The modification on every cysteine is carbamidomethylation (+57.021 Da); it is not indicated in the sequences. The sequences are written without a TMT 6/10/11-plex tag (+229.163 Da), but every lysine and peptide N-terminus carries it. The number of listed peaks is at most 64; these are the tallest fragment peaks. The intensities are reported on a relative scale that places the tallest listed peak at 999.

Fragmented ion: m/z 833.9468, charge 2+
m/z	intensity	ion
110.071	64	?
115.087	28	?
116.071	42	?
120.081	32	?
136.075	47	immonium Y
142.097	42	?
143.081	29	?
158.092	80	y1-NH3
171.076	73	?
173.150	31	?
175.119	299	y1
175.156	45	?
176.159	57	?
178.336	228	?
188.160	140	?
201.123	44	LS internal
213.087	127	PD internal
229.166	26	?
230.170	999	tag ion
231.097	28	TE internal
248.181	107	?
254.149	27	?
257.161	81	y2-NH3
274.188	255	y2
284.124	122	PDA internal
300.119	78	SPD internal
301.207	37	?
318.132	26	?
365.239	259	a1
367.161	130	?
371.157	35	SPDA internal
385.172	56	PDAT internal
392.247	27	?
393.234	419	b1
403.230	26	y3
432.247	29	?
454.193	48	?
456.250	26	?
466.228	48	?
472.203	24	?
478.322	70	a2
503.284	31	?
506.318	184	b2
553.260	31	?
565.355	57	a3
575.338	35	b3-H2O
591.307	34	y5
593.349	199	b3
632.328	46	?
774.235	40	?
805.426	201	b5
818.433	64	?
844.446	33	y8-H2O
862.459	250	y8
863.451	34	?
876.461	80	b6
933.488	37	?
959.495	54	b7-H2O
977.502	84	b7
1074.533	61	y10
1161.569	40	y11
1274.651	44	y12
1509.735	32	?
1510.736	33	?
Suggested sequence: YLSPDATVSTEVR
Conf.: 99%
Mods: only the fixed ones; Monoisotopic mass: 1665.8777 Da; Share of listed intensity explained: 72%; Precursor neutral mass: 1665.879 Da

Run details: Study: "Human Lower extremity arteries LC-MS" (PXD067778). The specimen is from Homo sapiens. The sample: material: lower extremity artery. Digestion was done with trypsin. Spectra from TripleTOF 5600, fragmentation method HCD.